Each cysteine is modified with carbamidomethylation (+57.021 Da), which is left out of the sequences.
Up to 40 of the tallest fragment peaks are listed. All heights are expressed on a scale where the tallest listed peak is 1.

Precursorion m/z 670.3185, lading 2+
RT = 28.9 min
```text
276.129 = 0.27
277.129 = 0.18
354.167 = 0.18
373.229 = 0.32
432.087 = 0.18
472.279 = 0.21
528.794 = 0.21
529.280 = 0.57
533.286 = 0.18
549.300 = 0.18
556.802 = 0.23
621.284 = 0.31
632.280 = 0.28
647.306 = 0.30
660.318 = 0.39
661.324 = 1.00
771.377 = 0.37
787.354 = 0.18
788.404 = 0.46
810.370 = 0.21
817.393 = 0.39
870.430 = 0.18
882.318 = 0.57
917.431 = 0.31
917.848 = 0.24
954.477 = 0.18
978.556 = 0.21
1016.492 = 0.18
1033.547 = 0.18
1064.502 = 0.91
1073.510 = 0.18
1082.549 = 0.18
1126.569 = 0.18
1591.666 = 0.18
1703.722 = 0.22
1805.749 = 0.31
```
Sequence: QFFEQMGVPTR
Estimated probability: 99%
Mods: none
Formula: C60H90N16O17S
Mass error: -12.4 ppm
Explained intensity: 39%
Backbone bonds with an ion: 7 of 10
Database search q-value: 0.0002
Neutral mass: 1338.622 Da
Marked peaks:
m/z 276.129: b2
m/z 373.229: y3
m/z 472.279: y4
m/z 660.318: y6
m/z 661.324: p-18(2+)
m/z 771.377: y7-17
m/z 788.404: y7
m/z 917.431: y8
m/z 1064.502: b9

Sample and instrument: This sample is of Klebsiella pneumoniae subsp. pneumoniae KP5-1 origin. Shotgun proteomics of clinical Klebsiella pneumoniae isolates, comparing isolates that produce extended-spectrum beta-lactamase (ESBL) with non-producers. The sample was digested using trypsin. The mass spectrometer used for acquisition was TripleTOF 5600.